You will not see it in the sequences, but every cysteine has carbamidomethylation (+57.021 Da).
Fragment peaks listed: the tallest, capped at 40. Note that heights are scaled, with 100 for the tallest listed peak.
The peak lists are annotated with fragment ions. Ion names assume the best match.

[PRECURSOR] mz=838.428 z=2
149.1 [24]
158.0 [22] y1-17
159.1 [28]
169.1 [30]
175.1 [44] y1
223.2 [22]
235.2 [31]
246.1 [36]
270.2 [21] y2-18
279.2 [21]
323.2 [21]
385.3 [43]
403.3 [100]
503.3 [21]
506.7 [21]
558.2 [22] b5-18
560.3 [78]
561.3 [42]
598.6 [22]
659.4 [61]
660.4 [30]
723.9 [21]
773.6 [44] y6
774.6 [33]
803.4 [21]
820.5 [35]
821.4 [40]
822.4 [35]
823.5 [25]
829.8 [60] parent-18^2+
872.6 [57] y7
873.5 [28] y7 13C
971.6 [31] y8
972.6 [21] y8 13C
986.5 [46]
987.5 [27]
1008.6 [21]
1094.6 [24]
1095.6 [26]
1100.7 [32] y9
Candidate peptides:
* ETESEEVVKEEVLR, probability 0.90
Molecular formula: C70H118N18O29; Calculated mass: 1674.8312 Da; Intensity explained: 28%; Bonds covered: 5 of 13; Protein: Uncharacterized protein (Tb11.01.6510, Q381U7); Taxon: Trypanosoma brucei; Order not shown by the fragments: E1-E5, K9-L13

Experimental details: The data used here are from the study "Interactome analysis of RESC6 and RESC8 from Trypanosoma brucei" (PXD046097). The sample originates from Trypanosoma brucei. Conditions of this sample: strain: procyclic form 29-13; material: mitochondrial extract; extract: streptavidin pulldown of biotinylated proteins; genotype: RESC8-TurboID, RESC14 RNAi. For digestion, trypsin was used. The mass spectrometer used was Orbitrap Fusion Lumos, with HCD as the fragmentation method. Fragments were measured at unit resolution, so match them within 0.5 m/z.